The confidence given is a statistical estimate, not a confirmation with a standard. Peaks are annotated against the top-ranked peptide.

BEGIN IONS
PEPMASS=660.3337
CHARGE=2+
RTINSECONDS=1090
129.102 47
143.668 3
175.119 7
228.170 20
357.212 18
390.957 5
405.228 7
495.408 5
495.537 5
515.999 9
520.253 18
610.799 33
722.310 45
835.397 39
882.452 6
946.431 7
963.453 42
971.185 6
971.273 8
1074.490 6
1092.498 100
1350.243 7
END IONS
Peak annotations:
m/z 175.119: y1
m/z 405.228: y3
m/z 520.253: y4
m/z 722.310: y6
m/z 835.397: y7
m/z 963.453: y8
m/z 1092.498: y9
m/z 610.799: y10^2+
m/z 228.170: b2
m/z 357.212: b3
m/z 946.431: y8-NH3
m/z 1074.490: y9-H2O
Potential peptides:
1. VKEQISDDMVR (near certain)
Formula: C54H94N16O20S; Error: -1.7 ppm; Intensity explained: 77%; Backbone bonds with an ion: 8 of 10; Stretches of unproven order: S6-D7, M9-V10

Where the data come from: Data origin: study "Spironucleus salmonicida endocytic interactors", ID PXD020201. Derived from Spironucleus salmonicida. Proteolysis: trypsin. Measurements were performed with Orbitrap Fusion Lumos as the instrument.